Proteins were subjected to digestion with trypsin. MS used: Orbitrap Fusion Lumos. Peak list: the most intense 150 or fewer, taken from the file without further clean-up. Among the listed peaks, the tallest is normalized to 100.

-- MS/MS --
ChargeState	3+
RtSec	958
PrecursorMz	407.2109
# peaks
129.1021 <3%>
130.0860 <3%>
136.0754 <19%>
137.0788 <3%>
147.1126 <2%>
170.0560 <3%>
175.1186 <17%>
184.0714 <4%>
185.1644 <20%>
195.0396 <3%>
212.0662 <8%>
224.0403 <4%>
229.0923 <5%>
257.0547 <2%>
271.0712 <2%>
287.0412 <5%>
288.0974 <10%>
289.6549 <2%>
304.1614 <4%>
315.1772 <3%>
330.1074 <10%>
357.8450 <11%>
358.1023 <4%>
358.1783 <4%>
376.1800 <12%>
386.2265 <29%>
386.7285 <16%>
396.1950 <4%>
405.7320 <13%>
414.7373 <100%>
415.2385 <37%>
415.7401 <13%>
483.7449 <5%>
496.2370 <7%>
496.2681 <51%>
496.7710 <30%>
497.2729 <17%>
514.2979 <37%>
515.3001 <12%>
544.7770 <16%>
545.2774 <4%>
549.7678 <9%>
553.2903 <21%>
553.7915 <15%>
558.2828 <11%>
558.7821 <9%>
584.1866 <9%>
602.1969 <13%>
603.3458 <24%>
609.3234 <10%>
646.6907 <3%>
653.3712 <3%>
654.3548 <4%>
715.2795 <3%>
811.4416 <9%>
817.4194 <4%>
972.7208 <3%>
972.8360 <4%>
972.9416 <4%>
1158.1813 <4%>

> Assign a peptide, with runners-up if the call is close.
NNYGTRPLER (0.99)

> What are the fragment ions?
imm Y 136.0754
imm Y iso1 137.0788
y1 175.1186
b2-NH3 212.0662
b2 229.0923
y2 304.1614
int(GTR) 315.1772
y6²⁺ 386.2265
y6²⁺ iso1 386.7285
y7²⁺ 414.7373
y7²⁺ iso1 415.2385
y7²⁺ iso2 415.7401
y8²⁺ 496.2681
y8²⁺ iso1 496.7710
y8²⁺ iso2 497.2729
y4 514.2979
y4 iso1 515.3001
y9-NH3²⁺ 544.7770
y9-NH3²⁺ iso1 545.2774
y9²⁺ 553.2903
y9²⁺ iso1 553.7915
y5-NH3 653.3712
y7-NH3 811.4416

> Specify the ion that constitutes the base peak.
mz=414.7373; ion=y7²⁺; description=the last 7 residues (GTRPLER), charge 2+

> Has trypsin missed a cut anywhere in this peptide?
No missed cleavages.

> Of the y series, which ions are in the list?
y1, y2, y4, y6, y7, y8 and y9.